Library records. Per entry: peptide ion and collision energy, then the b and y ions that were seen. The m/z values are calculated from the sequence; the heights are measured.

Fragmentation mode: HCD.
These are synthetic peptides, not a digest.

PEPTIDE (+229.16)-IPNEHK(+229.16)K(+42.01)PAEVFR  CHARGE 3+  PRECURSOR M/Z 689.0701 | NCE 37
175.119 [470] y1,
322.187 [90] y2,
343.254 [999] b1,
410.729 [40] b5++,
421.256 [230] y3,
550.298 [30] y4,
554.350 [50] b3,
589.358 [140] b6++,
621.336 [40] y5,
623.379 [160] y8++,
674.411 [200] b7++,
683.393 [260] b4,
691.909 [290] y9++,
718.388 [539] y6,
756.430 [50] y10++,
758.456 [30] b9++,
813.452 [70] y11++,
820.451 [70] b5,
822.977 [100] b10++,
861.978 [989] y12++,
872.512 [20] b11++,
888.494 [220] y7,
946.046 [70] b12++,
1245.752 [80] y8

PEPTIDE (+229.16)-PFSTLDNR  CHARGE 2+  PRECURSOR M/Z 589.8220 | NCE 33
175.119 [118] y1,
289.162 [999] y2,
474.291 [59] b2,
561.323 [78] b3,
662.371 [78] b4,
705.353 [20] y6,
775.455 [39] b5,
890.482 [431] b6,
1004.525 [39] b7

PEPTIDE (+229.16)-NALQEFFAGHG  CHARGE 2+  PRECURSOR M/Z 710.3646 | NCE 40
213.098 [909] y2,
270.120 [350] y3,
341.157 [160] y4,
344.213 [310] b1,
415.250 [639] b2,
488.225 [60] y5,
528.334 [689] b3,
635.294 [30] y6,
656.393 [559] b4,
764.336 [10] y7,
785.435 [999] b5,
932.504 [440] b6,
1079.572 [140] b7,
1150.609 [70] b8,
1207.631 [50] b9

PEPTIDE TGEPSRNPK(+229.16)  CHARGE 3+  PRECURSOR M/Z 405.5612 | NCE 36
159.076 [370] b2,
237.168 [40] y2++,
288.119 [40] b3,
372.240 [30] y4++,
376.276 [280] y1,
415.756 [140] y5++,
464.282 [999] y6++,
473.328 [290] y2,
528.804 [70] y7++,
557.314 [240] y8++,
587.371 [80] y3

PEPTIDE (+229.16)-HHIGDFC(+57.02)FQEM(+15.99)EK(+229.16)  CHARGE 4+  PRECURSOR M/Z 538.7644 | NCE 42
252.648 [200] b2++,
309.190 [110] b3++,
337.700 [100] b4++,
367.229 [390] b1,
376.276 [460] y1,
395.214 [999] b5++,
468.748 [320] b6++,
504.288 [460] b2,
505.318 [410] y2,
548.763 [220] b7++,
617.372 [110] b3,
622.298 [20] b8++,
652.354 [60] y3,
674.394 [20] b4,
686.327 [10] b9++,
781.396 [30] y4,
789.421 [120] b5,
936.489 [50] b6,
1096.520 [10] b7

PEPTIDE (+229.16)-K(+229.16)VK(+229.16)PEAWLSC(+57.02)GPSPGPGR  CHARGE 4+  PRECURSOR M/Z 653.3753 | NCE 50
165.100 [20] y3++,
175.119 [549] y1,
232.140 [60] y2,
242.137 [70] y5++,
294.218 [120] b1++,
329.193 [220] y3,
343.752 [50] b2++,
348.590 [120] b3+++,
386.215 [360] y4,
423.955 [629] b5+++,
447.634 [180] b6+++,
483.267 [869] y5,
509.660 [30] b7+++,
522.381 [350] b3++,
570.299 [250] y6,
570.907 [20] b4++,
587.428 [470] b1,
635.429 [999] b5++,
667.352 [270] y7,
670.947 [350] b6++,
686.497 [160] b2,
724.374 [340] y8,
763.987 [110] b7++,
820.529 [30] b8++,
884.404 [110] y9,
971.436 [190] y10,
1043.754 [30] b3,
1084.520 [30] y11

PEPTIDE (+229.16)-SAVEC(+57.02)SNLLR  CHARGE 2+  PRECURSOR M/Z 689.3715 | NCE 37
175.119 [999] y1,
288.203 [110] y2,
317.202 [350] b1,
388.239 [400] b2,
401.287 [80] y3,
487.308 [460] b3,
515.330 [70] y4,
602.362 [100] y5,
616.350 [579] b4,
762.393 [320] y6,
776.381 [220] b5,
863.413 [200] b6,
891.435 [200] y7,
977.456 [579] b7,
990.504 [170] y8,
1061.541 [240] y9,
1090.540 [210] b8,
1203.624 [160] b9

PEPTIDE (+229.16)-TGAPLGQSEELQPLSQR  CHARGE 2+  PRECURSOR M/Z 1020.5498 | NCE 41
175.119 [350] y1,
303.178 [80] y2,
331.218 [380] b1,
388.239 [949] b2,
390.210 [140] y3,
459.276 [999] b3,
503.294 [30] y4,
556.329 [100] b4,
600.346 [420] y5,
669.413 [230] b5,
726.435 [120] b6,
728.405 [90] y6,
841.489 [170] y7,
854.493 [130] b7,
941.525 [40] b8,
970.532 [100] y8,
1070.568 [70] b9,
1099.574 [40] y9,
1186.606 [80] y10,
1199.611 [100] b10,
1312.695 [40] b11,
1314.665 [20] y11,
1371.686 [80] y12,
1440.753 [20] b12,
1484.770 [20] y13,
1581.823 [90] y14,
1652.860 [10] y15,
1709.882 [10] y16